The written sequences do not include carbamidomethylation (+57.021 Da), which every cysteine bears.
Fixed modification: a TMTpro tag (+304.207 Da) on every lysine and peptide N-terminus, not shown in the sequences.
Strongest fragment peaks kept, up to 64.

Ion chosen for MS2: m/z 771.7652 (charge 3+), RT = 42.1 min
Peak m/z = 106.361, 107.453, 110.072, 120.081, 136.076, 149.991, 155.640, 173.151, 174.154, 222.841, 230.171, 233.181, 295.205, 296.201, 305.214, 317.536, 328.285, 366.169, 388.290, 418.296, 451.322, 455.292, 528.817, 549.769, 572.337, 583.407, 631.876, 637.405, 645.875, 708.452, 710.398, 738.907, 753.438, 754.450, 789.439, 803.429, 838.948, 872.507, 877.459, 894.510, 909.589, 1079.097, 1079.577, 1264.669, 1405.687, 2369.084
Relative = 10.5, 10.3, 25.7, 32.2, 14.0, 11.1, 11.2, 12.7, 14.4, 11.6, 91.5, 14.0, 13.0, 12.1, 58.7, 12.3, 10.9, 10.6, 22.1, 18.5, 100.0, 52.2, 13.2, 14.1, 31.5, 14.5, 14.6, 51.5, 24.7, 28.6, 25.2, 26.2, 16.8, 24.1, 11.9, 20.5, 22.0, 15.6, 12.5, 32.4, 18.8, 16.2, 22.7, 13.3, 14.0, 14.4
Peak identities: 451.322 [y1], 637.405 [y2], 708.452 [y3], 894.510 [y5], 455.292 [b3^2], 528.817 [b4^2], 572.337 [b5^2], 645.875 [b6^2], 710.398 [b7^2], 738.907 [b8^2], 803.429 [b9^2], 838.948 [b10^2], 120.081 [immonium F], 305.214 [whole tag]
Candidate peptides:
1. KGDFSFEGEAWK (very strong, 99%)
Mods: only the fixed ones
Formula: C89[13C]21H164N18[15N]6O29
Error: +5.0 ppm
Share of listed intensity explained: 49%
Backbone bonds with an ion: 9 of 11
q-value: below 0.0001
Source protein: Ribosomal protein S6 kinase alpha-5 (Rps6ka5, Q8C050)
Taxon: Mus musculus
Neutral mass: 2312.274 Da

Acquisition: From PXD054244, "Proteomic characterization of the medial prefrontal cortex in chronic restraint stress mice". Sample organism: Mus musculus. Sample details: material: medial prefrontal cortex. Peptides were generated by digestion with trypsin. Measurements were performed with Orbitrap Fusion Lumos as the instrument.